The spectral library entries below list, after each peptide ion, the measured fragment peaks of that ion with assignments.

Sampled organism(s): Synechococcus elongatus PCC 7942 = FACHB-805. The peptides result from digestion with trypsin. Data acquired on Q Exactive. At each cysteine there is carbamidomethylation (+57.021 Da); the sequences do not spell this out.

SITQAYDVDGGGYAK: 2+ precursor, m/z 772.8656
173.13|100.0 = a2
230.11|57.2 = int(TQ)
201.12|42.6 = b2
552.28|40.7 = y6
1115.50|31.8 = y11
1044.46|31.1 = y10
1086.55|26.6
136.08|25.9 = immonium Y
119.08|25.7
667.30|23.9 = y7
301.15|23.7 = int(TQA)
881.40|23.2 = y9
159.08|21.1
101.07|21.1 = immonium Q
186.09|19.0
344.16|19.0
766.37|18.9 = y8
233.12|15.8
218.15|13.9 = y2
273.12|12.6
284.12|12.5
195.08|10.7
1085.55|10.6
302.17|10.4 = b3
438.23|10.1 = y4
129.10|9.4 = y1-H2O
147.11|9.3 = y1
381.21|8.6 = y3
575.30|8.5
412.18|8.0
412.22|7.6 = b4-H2O
284.16|7.6 = b3-H2O
501.27|6.8 = b5
212.10|6.7 = int(TQ-H2O)
495.26|6.5 = y5
130.09|6.3 = y1-NH3
1226.53|6.1 = y12-NH3
131.08|5.8
301.19|5.7
197.13|5.7 = int(IT-H2O)
350.13|5.7 = int(AYD)
200.10|5.6 = int(QA)
483.26|5.5 = b5-H2O
1344.60|5.4 = y13
466.23|5.4
307.14|5.2
613.78|5.2 = y12-H2O++ M+1
279.10|5.0 = int(YD)
287.10|5.0 = int(DGGG)
326.14|4.8
254.15|4.7
128.11|4.7
316.16|4.4
511.25|4.2
378.18|4.2
461.17|4.1
129.07|4.0
169.06|4.0
200.14|3.9 = y2-H2O
283.10|3.9
198.09|3.9
422.17|3.8
613.28|3.7 = y12-H2O++
215.14|3.6 = int(IT)
Probability: 99%

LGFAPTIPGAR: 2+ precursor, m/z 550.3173
120.08|100.0 = immonium F
711.41|60.5 = y7
400.23|29.7 = y4
318.18|16.2 = b3
383.20|13.8 = y4-NH3
175.12|12.0 = y1
257.16|11.9 = y5++
814.48|11.6
782.45|10.9 = y8
171.11|10.1 = b2
614.36|8.3 = y6
181.10|6.6 = int(PT-H2O)
144.08|6.5
197.13|6.1
356.21|6.1 = y7++
205.10|6.0 = int(GF)
199.11|5.9 = int(PT)
986.54|5.5 = y10
513.31|5.3 = y5
127.05|5.2
701.39|5.1
273.16|4.8
276.13|4.7 = int(GFA)
294.18|4.1
172.07|3.8
226.12|3.8 = int(PGA)
285.16|3.7
191.12|3.6 = int(FA-CO)
177.10|3.5 = int(GF-CO)
361.22|3.4
588.31|3.4
693.40|3.3 = y7-H2O
240.13|3.1
345.22|3.1
340.20|3.0
136.08|2.9
103.05|2.8
143.12|2.7 = a2
219.11|2.6 = int(FA)
169.13|2.6
169.10|2.5 = int(AP)
270.14|2.4 = int(APT)
198.12|2.3
217.12|2.2
158.09|2.2 = y1-NH3
694.39|2.0 = y7-NH3
243.15|2.0
157.13|2.0
199.18|1.8
155.08|1.8 = int(PG)
185.17|1.8
110.07|1.7
344.20|1.7
129.10|1.7
185.13|1.7
242.15|1.7
141.10|1.7 = int(AP-CO)
212.14|1.6
889.49|1.6
288.20|1.6
115.09|1.6
929.52|1.5 = y9
474.27|1.5
667.39|1.5
Probability: 99%